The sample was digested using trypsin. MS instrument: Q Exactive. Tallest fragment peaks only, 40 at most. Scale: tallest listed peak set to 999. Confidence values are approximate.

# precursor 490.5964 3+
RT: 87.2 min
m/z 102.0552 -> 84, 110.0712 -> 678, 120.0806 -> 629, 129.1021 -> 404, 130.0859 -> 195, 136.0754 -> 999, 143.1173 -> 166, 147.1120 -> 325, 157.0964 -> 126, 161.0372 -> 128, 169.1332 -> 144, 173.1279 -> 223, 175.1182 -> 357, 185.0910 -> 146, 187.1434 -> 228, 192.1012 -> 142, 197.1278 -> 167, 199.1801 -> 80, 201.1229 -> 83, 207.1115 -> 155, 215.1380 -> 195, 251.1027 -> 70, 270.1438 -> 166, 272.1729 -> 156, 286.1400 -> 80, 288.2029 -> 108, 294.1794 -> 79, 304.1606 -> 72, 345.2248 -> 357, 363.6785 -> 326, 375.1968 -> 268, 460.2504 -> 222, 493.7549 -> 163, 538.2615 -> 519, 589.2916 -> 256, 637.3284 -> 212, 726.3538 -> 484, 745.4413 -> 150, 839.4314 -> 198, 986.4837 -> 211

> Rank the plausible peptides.
VPSTVFIHEN(+0.98)GIR (high)

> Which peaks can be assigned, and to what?
102.0552 imm(E), 110.0712 imm(H), 120.0806 imm(F), 157.0964 internal PS-CO, 169.1332 a2+, 173.1279 internal TV-CO, 175.1182 y1+, 185.0910 internal PS, 197.1278 b2+, 201.1229 internal TV, 286.1400 internal PST, 288.2029 y2+, 345.2248 y3+, 363.6785 y6++, 460.2504 y4+, 493.7549 y8++, 589.2916 y5+, 637.3284 y11++, 726.3538 y6+, 839.4314 y7+